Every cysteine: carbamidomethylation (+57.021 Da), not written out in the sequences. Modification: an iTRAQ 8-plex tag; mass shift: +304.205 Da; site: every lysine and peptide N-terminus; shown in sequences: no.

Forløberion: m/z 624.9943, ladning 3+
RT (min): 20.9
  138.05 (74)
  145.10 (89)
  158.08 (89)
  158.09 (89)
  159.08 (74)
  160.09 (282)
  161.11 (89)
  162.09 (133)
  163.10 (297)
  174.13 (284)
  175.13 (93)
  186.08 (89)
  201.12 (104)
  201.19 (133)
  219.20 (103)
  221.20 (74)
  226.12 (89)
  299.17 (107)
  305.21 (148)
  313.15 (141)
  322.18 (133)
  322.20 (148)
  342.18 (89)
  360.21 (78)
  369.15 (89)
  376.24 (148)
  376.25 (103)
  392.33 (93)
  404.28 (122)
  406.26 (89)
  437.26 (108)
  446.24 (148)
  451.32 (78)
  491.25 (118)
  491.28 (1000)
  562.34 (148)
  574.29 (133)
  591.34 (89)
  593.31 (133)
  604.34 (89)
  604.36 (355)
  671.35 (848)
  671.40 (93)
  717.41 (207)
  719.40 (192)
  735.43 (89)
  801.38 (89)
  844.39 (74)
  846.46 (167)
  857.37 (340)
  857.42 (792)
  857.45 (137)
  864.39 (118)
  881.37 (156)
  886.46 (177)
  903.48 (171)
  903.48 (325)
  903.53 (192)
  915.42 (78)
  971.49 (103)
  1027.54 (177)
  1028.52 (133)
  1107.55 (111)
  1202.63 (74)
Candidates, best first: {"ADLNQGIGEPQSPSR": "99%"}
Modifications: only the fixed ones | Formula: C71[13C]7H129N24[15N]O28 | Precursor mass error: -1.8 ppm | Share of listed intensity explained: 40% | Bonds covered: 9 of 14 | From protein: EF-hand domain-containing protein (EFHD2, A0ABI8AK86) | Order taken from the database: N4-Q5, G8-E9, S12-R15
Marked peaks:
m/z 313.15: int PQS
m/z 342.18: y3-NH3
m/z 376.25: b1
m/z 446.24: y4
m/z 491.28: b2
m/z 574.29: y5
m/z 604.36: b3
m/z 671.35: y6
m/z 846.46: b5
m/z 857.42: y8
m/z 886.46: b6-NH3
m/z 903.48: b6
m/z 1202.63: b9

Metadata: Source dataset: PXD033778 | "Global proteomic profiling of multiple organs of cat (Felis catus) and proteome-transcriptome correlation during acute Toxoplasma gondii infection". This one is from Felis catus. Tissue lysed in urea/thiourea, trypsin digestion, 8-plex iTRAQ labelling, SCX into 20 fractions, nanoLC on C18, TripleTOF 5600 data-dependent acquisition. Sample details: time: 7 days post-infection. Digest: trypsin. Instrument | TripleTOF 5600.